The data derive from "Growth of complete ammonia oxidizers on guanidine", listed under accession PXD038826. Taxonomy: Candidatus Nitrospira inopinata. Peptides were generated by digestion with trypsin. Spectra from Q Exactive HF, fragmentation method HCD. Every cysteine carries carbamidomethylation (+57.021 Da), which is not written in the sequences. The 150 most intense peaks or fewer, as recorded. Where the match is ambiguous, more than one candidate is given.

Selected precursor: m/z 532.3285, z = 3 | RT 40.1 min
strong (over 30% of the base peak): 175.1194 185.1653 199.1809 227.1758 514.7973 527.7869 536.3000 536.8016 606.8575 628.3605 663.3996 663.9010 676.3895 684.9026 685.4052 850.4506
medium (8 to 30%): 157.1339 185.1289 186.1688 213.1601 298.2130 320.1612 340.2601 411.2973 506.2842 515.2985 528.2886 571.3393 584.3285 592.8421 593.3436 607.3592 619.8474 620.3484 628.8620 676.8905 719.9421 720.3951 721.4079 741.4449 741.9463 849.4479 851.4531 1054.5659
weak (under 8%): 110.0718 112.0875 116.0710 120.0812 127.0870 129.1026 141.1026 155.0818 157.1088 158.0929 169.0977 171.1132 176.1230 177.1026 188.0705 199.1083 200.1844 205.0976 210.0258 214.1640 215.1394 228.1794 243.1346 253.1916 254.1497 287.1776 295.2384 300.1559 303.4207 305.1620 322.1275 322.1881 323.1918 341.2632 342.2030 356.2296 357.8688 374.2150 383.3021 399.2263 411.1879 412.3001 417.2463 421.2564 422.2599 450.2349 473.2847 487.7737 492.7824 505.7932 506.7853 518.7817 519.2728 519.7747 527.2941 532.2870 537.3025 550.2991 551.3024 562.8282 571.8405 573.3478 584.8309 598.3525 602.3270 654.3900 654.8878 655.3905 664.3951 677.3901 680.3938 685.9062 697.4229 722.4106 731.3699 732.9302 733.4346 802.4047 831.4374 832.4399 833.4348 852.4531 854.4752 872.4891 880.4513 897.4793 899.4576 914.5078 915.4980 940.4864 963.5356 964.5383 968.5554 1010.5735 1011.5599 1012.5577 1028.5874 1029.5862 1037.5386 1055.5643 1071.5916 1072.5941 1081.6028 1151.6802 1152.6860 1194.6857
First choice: LLLAIPTK[Carbamyl]ERLER
Estimated probability: 85%
Other candidates: something else [15%]
Modifications: carbamylation on K8 | Formula: C71H127N21O20 | Precursor mass error: +4.4 ppm | Intensity explained: 51% | Cleavages seen: 9 of 12 | Protein match: Mannosylglycerate hydrolase MGH1-like glycoside hydrolase domain-containing protein (NITINOP_0664, A0A0S4KMP4) | Protein's organism: Candidatus Nitrospira | Observed mass: 1593.964 Da
Fragment ions: imm(R-NH3) at 112.0875, y1-H2O at 157.1088, internal LA-CO at 157.1339, y1-NH3 at 158.0929, internal PT-CO at 171.1132, y1 at 175.1194, y1 M+1 at 176.1230, internal LA at 185.1289, internal PT at 199.1083, a2 at 199.1809, a2 M+1 at 200.1844, internal LE-CO at 215.1394, b2 at 227.1758, b2 M+1 at 228.1794, internal LE at 243.1346, y4++ at 287.1776, internal LLA at 298.2130, b3 at 340.2601, b3 M+1 at 341.2632, a4 at 383.3021, b4 at 411.2973, b4 M+1 at 412.3001, y3 at 417.2463, y7++ at 487.7737, y8-H2O++ at 527.2941, y8-NH3++ at 527.7869, y8-NH3++ M+1 at 528.2886, y8++ at 536.3000, y8++ M+1 at 536.8016, y8++ M+2 at 537.3025, y4 at 573.3478, y9-NH3++ at 584.3285, y9-NH3++ M+1 at 584.8309, y9++ at 592.8421, y9++ M+1 at 593.3436, y10-NH3++ at 619.8474, y10-NH3++ M+1 at 620.3484, y10++ at 628.3605, y10++ M+1 at 628.8620, y11-NH3++ at 676.3895, y11-NH3++ M+1 at 676.8905, y11-NH3++ M+2 at 677.3901, y11++ at 684.9026, y11++ M+1 at 685.4052, y11++ M+2 at 685.9062, y12-NH3++ at 732.9302, y12-NH3++ M+1 at 733.4346, y12++ at 741.4449, y12++ M+1 at 741.9463, y8-NH3 at 1054.5659, y8-NH3 M+1 at 1055.5643, y8 at 1071.5916, y8 M+1 at 1072.5941